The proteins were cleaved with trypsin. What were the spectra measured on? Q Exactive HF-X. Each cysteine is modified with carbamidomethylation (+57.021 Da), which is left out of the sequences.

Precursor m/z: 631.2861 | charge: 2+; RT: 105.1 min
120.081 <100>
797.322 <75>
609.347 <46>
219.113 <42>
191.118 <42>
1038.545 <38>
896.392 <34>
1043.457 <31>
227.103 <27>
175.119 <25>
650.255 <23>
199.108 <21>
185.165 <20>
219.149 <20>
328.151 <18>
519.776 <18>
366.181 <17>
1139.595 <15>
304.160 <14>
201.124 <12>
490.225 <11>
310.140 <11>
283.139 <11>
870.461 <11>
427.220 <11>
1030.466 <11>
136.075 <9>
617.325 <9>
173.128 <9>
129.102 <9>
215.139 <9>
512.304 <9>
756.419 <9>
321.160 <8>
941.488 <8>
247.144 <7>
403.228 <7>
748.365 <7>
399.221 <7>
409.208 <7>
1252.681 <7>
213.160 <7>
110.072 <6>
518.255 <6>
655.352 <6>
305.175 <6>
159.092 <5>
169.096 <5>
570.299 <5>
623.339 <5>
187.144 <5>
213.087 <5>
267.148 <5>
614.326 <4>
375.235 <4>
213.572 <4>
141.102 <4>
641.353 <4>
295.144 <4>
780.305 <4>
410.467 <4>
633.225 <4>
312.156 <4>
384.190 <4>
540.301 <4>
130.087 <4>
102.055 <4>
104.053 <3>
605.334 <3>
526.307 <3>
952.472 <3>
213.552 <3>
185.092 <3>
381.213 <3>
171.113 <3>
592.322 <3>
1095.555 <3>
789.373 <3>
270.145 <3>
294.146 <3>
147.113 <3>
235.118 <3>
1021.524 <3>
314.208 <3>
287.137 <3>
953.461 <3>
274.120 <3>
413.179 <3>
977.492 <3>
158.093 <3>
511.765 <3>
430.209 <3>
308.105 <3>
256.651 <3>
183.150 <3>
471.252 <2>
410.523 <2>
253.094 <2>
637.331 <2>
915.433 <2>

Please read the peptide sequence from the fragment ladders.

Charge 2+ and m/z 631.2861 put the neutral mass of the precursor at 1260.558 Da.

In the y series, reading runs from the C-terminus and begins at water plus a proton (19.018):
y1 175.119: +156.101 = R
y2 304.160: +129.041 = E
y? 490.225: +186.065 = a mass that would fit W, or A + D, or E + G
y? 650.255: +160.030 = C(+57.02)
y? 797.322: +147.067 = F
y? 896.392: +99.070 = V
y? 1043.457: +147.065 = F
Mass difference, last y ion to MH+: 218.11 = a mass that would fit A + F

b series, reading in from the N-terminus, initial value a proton (1.007):
b2 219.113: +218.106 = a mass that would fit A + F
b3 366.181: +147.068 = F

Sequence with mass gaps: {218.106}FVFC{186.065}ER.

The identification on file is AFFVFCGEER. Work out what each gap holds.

AF weighs 218.106, for the gap of 218.106.
GE weighs 186.064, for the gap of 186.065.
Its calculated mass is 1260.560 Da, and the precursor gives 1260.558.

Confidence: 0.99
Peak identities: immonium E (102.055); immonium F (120.081); y1-NH3 (158.093); y1 (175.119); a2 (191.118); b2 (219.113); internal FV-CO (219.149); internal FV (247.144); internal FF-CO (267.148); y2-NH3 (287.137); internal FF (295.144); y2 (304.160); internal FC (308.105); b3 (366.181); y4 (490.225); y5-NH3 (633.225); y5 (650.255); y6-NH3 (780.305); y6 (797.322); y7 (896.392); y8 (1043.457)